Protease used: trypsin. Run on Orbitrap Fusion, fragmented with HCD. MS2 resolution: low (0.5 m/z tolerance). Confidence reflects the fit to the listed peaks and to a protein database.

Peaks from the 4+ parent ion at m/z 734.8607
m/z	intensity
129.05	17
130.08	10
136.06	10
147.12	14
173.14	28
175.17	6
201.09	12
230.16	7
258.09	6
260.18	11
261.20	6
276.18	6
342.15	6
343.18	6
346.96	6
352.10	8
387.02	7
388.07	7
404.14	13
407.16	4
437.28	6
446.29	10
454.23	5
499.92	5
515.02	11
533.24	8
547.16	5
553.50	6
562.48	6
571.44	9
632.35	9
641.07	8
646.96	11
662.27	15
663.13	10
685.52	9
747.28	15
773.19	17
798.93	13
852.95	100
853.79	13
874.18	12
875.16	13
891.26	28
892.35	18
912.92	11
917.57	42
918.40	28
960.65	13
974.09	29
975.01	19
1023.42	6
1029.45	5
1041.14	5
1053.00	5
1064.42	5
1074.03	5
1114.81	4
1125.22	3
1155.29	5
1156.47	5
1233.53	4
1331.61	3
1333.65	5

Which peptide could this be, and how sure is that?
  TVC(+47.98)LGDKAKDEFHIVEIVTQEEGAEK | 85%

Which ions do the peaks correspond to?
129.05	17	y1-H2O
130.08	10	?
136.06	10	?
147.12	14	y1
173.14	28	a2
175.17	6	?
201.09	12	b2
230.16	7	?
258.09	6	y2-H2O
260.18	11	?
261.20	6	?
276.18	6	y2
342.15	6	?
343.18	6	?
346.96	6	?
352.10	8	b3
387.02	7	?
388.07	7	?
404.14	13	y4
407.16	4	?
437.28	6	?
446.29	10	y8++
454.23	5	?
499.92	5	?
515.02	11	?
533.24	8	y5
547.16	5	?
553.50	6	?
562.48	6	?
571.44	9	?
632.35	9	?
641.07	8	?
646.96	11	?
662.27	15	y6
663.13	10	?
685.52	9	?
747.28	15	b7-H2O or b13++
773.19	17	?
798.93	13	?
852.95	100	b15++
853.79	13	?
874.18	12	?
875.16	13	?
891.26	28	y8
892.35	18	y8 isotope
912.92	11	y24+++
917.57	42	b16++
918.40	28	?
960.65	13	?
974.09	29	b17++
975.01	19	?
1023.42	6	b18++
1029.45	5	?
1041.14	5	?
1053.00	5	?
1064.42	5	?
1074.03	5	b19++
1114.81	4	?
1125.22	3	?
1155.29	5	?
1156.47	5	?
1233.53	4	?
1331.61	3	y12
1333.65	5	?

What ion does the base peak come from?
The ion at m/z 852.95 is b15++, corresponding to the first 15 residues (TVCLGDKAKDEFHIV), charge 2+.